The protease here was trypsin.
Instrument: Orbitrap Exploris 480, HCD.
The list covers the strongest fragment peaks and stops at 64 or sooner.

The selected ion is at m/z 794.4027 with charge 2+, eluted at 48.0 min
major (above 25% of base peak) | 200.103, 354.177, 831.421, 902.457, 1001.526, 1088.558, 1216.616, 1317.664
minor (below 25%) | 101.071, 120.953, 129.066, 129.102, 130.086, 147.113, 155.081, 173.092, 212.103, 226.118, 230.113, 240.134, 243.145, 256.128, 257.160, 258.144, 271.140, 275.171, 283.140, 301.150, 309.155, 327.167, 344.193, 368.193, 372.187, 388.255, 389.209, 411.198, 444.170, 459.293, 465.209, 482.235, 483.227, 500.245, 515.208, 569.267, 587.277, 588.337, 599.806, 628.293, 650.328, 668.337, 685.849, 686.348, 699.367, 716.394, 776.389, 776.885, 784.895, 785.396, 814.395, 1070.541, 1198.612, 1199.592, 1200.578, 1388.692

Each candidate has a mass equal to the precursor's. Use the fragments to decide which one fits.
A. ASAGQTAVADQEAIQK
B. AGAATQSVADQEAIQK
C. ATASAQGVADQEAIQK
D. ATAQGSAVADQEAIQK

The answer is B. Ion types: b and y; matched: 12 for A, 20 for B, 12 for C and 14 for D.

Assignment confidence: almost certain, 99%
Peak annotations:
- 101.071: a2
- 129.066: b2
- 129.102: y1-H2O
- 130.086: y1-NH3
- 147.113: y1
- 155.081: AT-H2O internal
- 173.092: AT internal
- 200.103: b3
- 212.103: TQ-H2O internal
- 230.113: TQ internal
- 243.145: a4
- 257.160: y2-H2O
- 258.144: y2-NH3
- 271.140: b4
- 275.171: y2
- 283.140: ATQ-H2O internal
- 301.150: ATQ internal
- 344.193: a5
- 354.177: b5-H2O
- 372.187: b5
- 388.255: y3
- 444.170: ADQE internal
- 459.293: y4
- 482.235: b6-H2O
- 500.245: b6
- 569.267: b7-H2O
- 587.277: b7
- 588.337: y5
- 599.806: y11-H2O++
- 650.328: y12-H2O++
- 668.337: b8-H2O
- 685.849: y13-H2O++
- 686.348: b8
- 699.367: y6-NH3
- 716.394: y6
- 785.396: prec-H2O++
- 814.395: y7-NH3
- 831.421: y7
- 902.457: y8
- 1001.526: y9
- 1070.541: y10-H2O
- 1088.558: y10
- 1198.612: y11-H2O
- 1199.592: y11-NH3
- 1216.616: y11
- 1317.664: y12
- 1388.692: y13